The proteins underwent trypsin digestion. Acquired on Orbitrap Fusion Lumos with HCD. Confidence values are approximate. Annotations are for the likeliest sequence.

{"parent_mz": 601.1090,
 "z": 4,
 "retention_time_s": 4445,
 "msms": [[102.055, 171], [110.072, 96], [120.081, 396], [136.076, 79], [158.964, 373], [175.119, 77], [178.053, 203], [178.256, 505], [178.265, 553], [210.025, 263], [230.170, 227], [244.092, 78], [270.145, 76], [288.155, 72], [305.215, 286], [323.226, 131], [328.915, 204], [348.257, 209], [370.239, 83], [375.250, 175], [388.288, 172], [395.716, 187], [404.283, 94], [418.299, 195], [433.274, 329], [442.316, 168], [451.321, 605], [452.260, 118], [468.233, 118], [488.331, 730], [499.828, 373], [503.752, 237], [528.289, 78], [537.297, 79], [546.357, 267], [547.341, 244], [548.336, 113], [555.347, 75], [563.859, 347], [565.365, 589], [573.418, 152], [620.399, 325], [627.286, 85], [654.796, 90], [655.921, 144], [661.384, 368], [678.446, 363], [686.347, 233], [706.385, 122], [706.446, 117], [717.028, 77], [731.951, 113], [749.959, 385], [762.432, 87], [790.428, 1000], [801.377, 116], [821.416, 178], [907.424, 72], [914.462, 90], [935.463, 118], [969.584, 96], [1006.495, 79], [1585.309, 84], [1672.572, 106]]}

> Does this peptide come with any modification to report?
Yes, report a TMTpro tag on the N-terminus, a TMTpro tag on K12 and a TMTpro tag on K13.

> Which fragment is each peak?
451.321 (y1), 442.316 (y2 2+), 499.828 (y3 2+), 563.859 (y4 2+), 620.399 (y5 2+), 655.921 (y6 2+), 706.446 (y7 2+), 749.959 (y8 2+), 418.299 (b1), 547.341 (b2), 661.384 (b3), 790.428 (b4), 555.347 (y4-NH3 2+), 762.432 (a4), 102.055 (imm E), 305.215 (intact tag)

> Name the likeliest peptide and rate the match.
  [+304.2071]-LENELSTALQDK[+304.2071]K[+304.2071] (prob. 0.99)

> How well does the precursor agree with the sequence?
By calculation the m/z is 601.1084, which means an error of +1.0 ppm.

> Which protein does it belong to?
Nuclear mitotic apparatus protein 1 (Numa1, E9Q7G0), residues 360 to 372.

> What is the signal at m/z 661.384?
The peak at m/z 661.384 is assigned to b3, which represents the first 3 residues (LEN), charge 1+.

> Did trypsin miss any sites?
1 missed, following K12.